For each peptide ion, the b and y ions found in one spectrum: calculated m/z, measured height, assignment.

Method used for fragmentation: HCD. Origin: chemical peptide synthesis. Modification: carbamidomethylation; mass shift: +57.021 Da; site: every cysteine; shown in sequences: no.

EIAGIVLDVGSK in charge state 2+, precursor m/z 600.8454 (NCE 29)
958.557;80 [y10]
910.524;1 [b9]
887.520;43 [y9]
830.498;13 [y8]
717.414;100 [y7]
618.346;41 [y6]
583.345;2 [b6]
505.262;16 [y5]
484.277;5 [b5]
479.782;1 [y10^2]
415.753;3 [y8^2]
390.235;17 [y4]
371.193;11 [b4]
359.211;1 [y7^2]
314.171;3 [b3]
291.166;10 [y3]
243.134;23 [b2]
234.145;2 [y2]
147.113;2 [y1]

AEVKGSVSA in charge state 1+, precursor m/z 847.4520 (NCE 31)
758.404;27 [b8]
671.372;67 [b7]
647.372;41 [y7]
572.304;63 [b6]
548.304;100 [y6]
485.272;39 [b5]
300.155;31 [b3]
201.087;61 [b2]

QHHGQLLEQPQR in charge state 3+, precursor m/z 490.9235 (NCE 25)
1071.533;2 [b9]
943.474;6 [b8]
883.500;5 [y7]
814.432;7 [b7]
770.416;26 [y6]
701.348;20 [b6]
671.852;2 [y11^2]
657.331;100 [y5]
603.323;4 [y10^2]
588.264;10 [b5]
584.797;1 [b10^2]
536.270;11 [b9^2]
528.289;47 [y4]
472.241;22 [b8^2]
460.205;1 [b4]
442.253;2 [y7^2]
407.720;39 [b7^2]
403.184;2 [b3]
400.230;86 [y3]
385.711;8 [y6^2]
351.178;37 [b6^2]
329.169;8 [y5^2]
303.178;2 [y2]
294.635;9 [b5^2]
266.125;1 [b2]
264.648;2 [y4^2]
230.606;1 [b4^2]
200.619;14 [y3^2]
175.119;7 [y1]

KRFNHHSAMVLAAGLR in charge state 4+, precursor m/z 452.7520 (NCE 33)
820.432;2 [b6]
696.870;3 [b12^2]
683.374;5 [b5]
661.351;14 [b11^2]
604.809;54 [b10^2]
600.383;17 [y6]
555.275;90 [b9^2]
545.296;1 [b15^3]
489.754;64 [b8^2]
487.299;100 [y5]
454.236;17 [b7^2]
441.236;2 [b11^3]
416.262;75 [y4]
410.720;13 [b6^2]
370.519;2 [b9^3]
345.224;64 [y3]
326.839;4 [b8^3]
300.695;1 [y6^2]
288.203;12 [y2]
244.153;1 [y5^2]
208.634;5 [y4^2]
175.119;67 [y1]
173.116;2 [y3^2]

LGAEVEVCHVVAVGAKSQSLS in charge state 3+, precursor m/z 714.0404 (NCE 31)
1193.598;14 [b11]
1094.530;14 [b10]
1046.584;41 [y11]
1014.015;46 [y20^2]
995.461;14 [b9]
949.986;17 [y18^2]
947.516;48 [y10]
885.464;43 [y17^2]
876.479;47 [y9]
835.930;32 [y16^2]
777.410;74 [y8]
720.389;12 [y7]
682.356;13 [b13^2]
597.303;47 [b11^2]
547.769;35 [b10^2]
498.234;13 [b9^2]
470.261;10 [b5]
371.193;57 [b4]
242.150;64 [b3]
171.113;100 [b2]
110.071;76 [immonium H]
106.050;8 [y1]

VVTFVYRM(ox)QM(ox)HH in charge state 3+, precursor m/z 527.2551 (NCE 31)
1034.429;3 [y7]
740.845;13 [y11^2]
691.311;87 [y10^2]
640.787;14 [y9^2]
567.253;13 [y8^2]
300.192;3 [b3]
293.136;3 [y2]
199.144;29 [b2]
156.077;100 [y1]

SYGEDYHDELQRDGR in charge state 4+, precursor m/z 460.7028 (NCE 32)
795.351;19 [y13^2]
702.319;62 [y11^2]
644.805;51 [y10^2]
563.273;100 [y9^2]
530.569;57 [y13^3]
511.562;6 [y12^3]
494.744;73 [y8^2]
468.548;17 [y11^3]
437.230;42 [y7^2]
437.167;7 [b4]
430.206;31 [y10^3]
375.851;47 [y9^3]
372.709;14 [y6^2]
251.103;20 [b2]
232.140;58 [y2]
175.119;54 [y1]

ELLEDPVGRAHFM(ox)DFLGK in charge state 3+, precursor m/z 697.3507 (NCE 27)
1294.636;1 [y11]
1080.568;1 [b10]
1010.476;1 [y8]
981.001;2 [y17^2]
972.470;4 [b17^2]
943.959;2 [b16^2]
924.459;68 [y16^2]
887.417;3 [b15^2]
873.417;6 [y7]
867.917;58 [y15^2]
813.883;4 [b14^2]
803.396;48 [y14^2]
745.882;100 [y13^2]
726.349;3 [y6]
697.356;100 [y12^2]
697.340;100 [b6]
682.852;2 [b12^2]
647.822;9 [y11^2]
609.317;3 [b11^2]
600.288;4 [b5]
579.314;1 [y5]
541.260;1 [y9^2]
505.742;1 [y8^2]
485.261;4 [b4]
464.287;11 [y4]
356.218;9 [b3]
317.218;5 [y3]
243.134;55 [b2]
204.134;13 [y2]
147.113;7 [y1]

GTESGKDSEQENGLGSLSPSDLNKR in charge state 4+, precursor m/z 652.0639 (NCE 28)
1319.535;4 [b13]
1173.622;4 [y11]
1148.470;4 [b11]
1019.428;6 [b10]
916.485;19 [y8]
891.369;9 [b9]
829.453;46 [y7]
816.393;21 [y23^3]
811.045;19 [b24^3]
793.910;22 [y15^2]
773.379;20 [y22^3]
744.368;17 [y21^3]
729.389;43 [y14^2]
675.294;3 [b7]
672.367;47 [y13^2]
660.271;13 [b13^2]
631.760;3 [b12^2]
587.315;100 [y11^2]
574.739;7 [b11^2]
572.295;3 [y16^3]
560.267;6 [b6]
558.804;16 [y10^2]
530.341;3 [y4]
515.288;9 [y9^2]
510.217;6 [b10^2]
458.746;16 [y8^2]
446.188;3 [b9^2]
415.230;34 [y7^2]
375.151;5 [b4]
288.119;4 [b3]
175.119;3 [y1]
159.076;15 [b2]

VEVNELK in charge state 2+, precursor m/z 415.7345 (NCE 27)
731.393;71 [y6]
602.351;100 [y5]
571.272;1 [b5]
503.282;17 [y4]
389.239;5 [y3]
328.187;1 [b3]
301.679;1 [y5^2]
260.197;15 [y2]
229.118;42 [b2]
147.113;5 [y1]